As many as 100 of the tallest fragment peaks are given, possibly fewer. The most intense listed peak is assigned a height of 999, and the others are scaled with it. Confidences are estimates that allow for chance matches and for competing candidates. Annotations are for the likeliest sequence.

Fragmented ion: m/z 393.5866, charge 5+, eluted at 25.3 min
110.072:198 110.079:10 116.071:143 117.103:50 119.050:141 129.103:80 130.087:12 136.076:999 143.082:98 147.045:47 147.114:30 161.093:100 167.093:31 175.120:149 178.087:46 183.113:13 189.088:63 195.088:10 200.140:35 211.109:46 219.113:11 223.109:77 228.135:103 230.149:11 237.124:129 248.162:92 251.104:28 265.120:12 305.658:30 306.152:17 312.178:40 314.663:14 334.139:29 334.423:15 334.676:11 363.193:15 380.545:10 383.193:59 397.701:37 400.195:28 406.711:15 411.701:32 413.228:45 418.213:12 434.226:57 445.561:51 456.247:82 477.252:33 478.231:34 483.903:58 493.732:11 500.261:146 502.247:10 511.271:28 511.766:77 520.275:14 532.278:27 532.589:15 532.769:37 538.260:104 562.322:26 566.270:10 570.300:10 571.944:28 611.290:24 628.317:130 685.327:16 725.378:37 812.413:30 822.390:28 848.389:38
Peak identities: immonium Y 136.076; immonium H 110.072; y1 175.120; y4 500.261; y5 628.317; TY-CO internal 237.124; y13³⁺ 538.260; ST-CO internal 161.093; a2 223.109; ST internal 189.088; y6²⁺ 383.193; y12³⁺ 483.903; y11³⁺ 445.561; y3 413.228; y2 312.178; y7²⁺ 411.701; GH-CO internal 167.093; y5-H2O²⁺ 305.658; b3-H2O 334.139; y14³⁺ 571.944; DRQ internal 400.195; y7 822.390; b2 251.104; y9²⁺ 532.278; y5-NH3 611.290; y5-NH3²⁺ 306.152; y5²⁺ 314.663; TY internal 265.120; GH internal 195.088
Best match: YSTYDDRQLGHQSTHR (very high, 99%)
Molecular formula: C82H122N28O29
Calculated monoisotopic mass: 1962.8933 Da
Explained intensity: 62%
Bonds covered: 12 of 15
Protein: BTB/POZ domain-containing adapter for CUL3-mediated RhoA degradation protein 2 (TNFAIP1, Q13829)
Residues: 300-315
Organism: Homo sapiens
Measured neutral mass: 1962.897 Da
Order not shown by the fragments: Y1-S2, D6-R7, Q8-L9

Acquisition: Taxonomy: Homo sapiens. The proteins had been digested by trypsin. The spectra were recorded with HCD fragmentation.